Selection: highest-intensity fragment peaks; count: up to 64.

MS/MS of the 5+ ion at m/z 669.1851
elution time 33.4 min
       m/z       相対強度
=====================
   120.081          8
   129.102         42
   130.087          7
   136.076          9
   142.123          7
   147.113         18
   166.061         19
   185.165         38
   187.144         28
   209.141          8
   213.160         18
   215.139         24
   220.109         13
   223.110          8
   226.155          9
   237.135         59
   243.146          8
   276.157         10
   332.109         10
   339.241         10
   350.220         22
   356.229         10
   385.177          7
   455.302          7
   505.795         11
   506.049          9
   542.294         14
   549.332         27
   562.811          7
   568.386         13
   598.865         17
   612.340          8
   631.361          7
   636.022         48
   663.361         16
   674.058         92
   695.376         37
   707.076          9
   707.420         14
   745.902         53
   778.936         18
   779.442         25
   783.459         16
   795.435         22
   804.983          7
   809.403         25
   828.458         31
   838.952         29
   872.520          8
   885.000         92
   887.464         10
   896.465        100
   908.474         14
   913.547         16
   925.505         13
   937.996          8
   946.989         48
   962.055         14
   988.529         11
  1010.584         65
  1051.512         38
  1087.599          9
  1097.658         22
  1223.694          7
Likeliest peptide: LVNKLPNIDTDVPSNLSIRGEVALLKPNSPK
Reliability: 0.90
Elemental formula: C148H253N41O46 | Theoretical neutral mass: 3340.8718 Da | Precursor mass error: +5.2 ppm | Explained intensity: 29% | Backbone bonds with an ion: 11 of 30 | From protein: Gliding motility protein SprA N-terminal domain-containing protein (Celly_1877, F0RCK3) | Protein positions: 821-851 | Stretches of unproven order: L1-V2, N3-K4, P6-D11, S14-L16, S17-E21, V22-L24, L25-K26, P27-P30
Peak labels:
129.102 y(1)-H2O
130.087 y(1)-NH3
147.113 y(1)
185.165 a(2)
213.160 b(2)
226.155 y(2)-H2O
332.109 internal DTD
339.241 internal KLP
356.229 y(10)+++
455.302 b(4)
542.294 y(5)
568.386 b(5)
612.340 b(11)++
674.058 y(19)+++
707.076 y(20)+++
783.459 y(7)
804.983 y(15)++
925.505 y(26)+++
962.055 y(18)++
1010.584 y(19)++

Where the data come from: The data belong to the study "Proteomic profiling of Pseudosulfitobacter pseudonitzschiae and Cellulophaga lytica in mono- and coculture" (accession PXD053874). The study covers Cellulophaga lytica and Pseudosulfitobacter pseudonitzschiae. Enzymatic digestion was performed using trypsin. The peptide ions were fragmented by HCD; the mass spectrometer was Orbitrap Exploris 480.